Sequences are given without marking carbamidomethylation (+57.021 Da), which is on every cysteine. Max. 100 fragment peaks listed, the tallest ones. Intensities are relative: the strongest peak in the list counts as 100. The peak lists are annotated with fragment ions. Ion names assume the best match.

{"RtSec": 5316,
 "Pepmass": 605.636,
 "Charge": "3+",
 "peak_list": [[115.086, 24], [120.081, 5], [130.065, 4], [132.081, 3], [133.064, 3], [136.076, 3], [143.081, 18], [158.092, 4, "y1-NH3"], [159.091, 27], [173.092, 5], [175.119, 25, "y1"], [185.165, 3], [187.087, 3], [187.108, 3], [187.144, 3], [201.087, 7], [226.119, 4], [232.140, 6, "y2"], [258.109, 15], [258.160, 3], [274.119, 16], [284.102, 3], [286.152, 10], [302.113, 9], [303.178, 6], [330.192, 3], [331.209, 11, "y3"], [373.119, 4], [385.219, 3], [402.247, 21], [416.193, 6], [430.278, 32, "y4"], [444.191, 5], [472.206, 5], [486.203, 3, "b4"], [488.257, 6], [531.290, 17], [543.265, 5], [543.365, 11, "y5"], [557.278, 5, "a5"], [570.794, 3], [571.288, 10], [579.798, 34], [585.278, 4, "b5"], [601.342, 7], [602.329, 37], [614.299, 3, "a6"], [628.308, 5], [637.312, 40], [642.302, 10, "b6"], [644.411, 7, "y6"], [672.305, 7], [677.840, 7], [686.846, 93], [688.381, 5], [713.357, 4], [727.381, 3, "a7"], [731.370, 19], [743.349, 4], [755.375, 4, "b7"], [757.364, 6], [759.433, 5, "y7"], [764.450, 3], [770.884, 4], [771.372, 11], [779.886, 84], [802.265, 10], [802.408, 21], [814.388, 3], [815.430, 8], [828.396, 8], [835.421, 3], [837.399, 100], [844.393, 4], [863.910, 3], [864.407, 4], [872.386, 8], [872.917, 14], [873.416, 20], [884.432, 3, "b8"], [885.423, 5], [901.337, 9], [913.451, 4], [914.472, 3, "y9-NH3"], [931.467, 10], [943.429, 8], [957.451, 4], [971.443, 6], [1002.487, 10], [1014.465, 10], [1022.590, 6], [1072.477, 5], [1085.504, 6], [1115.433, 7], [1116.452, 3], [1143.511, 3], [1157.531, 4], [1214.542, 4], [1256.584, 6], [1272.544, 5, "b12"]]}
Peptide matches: {"LPCDVGLEGDDTIVVGR": "90%"}
Molecular formula: C76H127N21O28S; Calculated monoisotopic mass: 1813.8880 Da; Cleavages seen: 12 of 16; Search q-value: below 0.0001; From protein: Glyceraldehyde-3-phosphate dehydrogenase (gap, P9WN83); Observed mass: 1813.886 Da; Residues whose order the peaks leave open: L1-D4, G9-D10
Probable co-eluting peptide: AADWVDRAEAEAEVQR (3+, m/z 605.96): b2 143.081, b3 258.109, y2 303.178, y3 402.247, b4 444.191, y4 531.290, y5 602.329, y6 731.370, y7 802.408, b7 814.388, b8 885.423, y9 1002.487, b9 1014.465, b10 1085.504, b11 1214.542

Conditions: Source species: Mycobacterium tuberculosis H37Rv. Proteolysis was carried out with trypsin. Instrument for these spectra: Orbitrap Eclipse.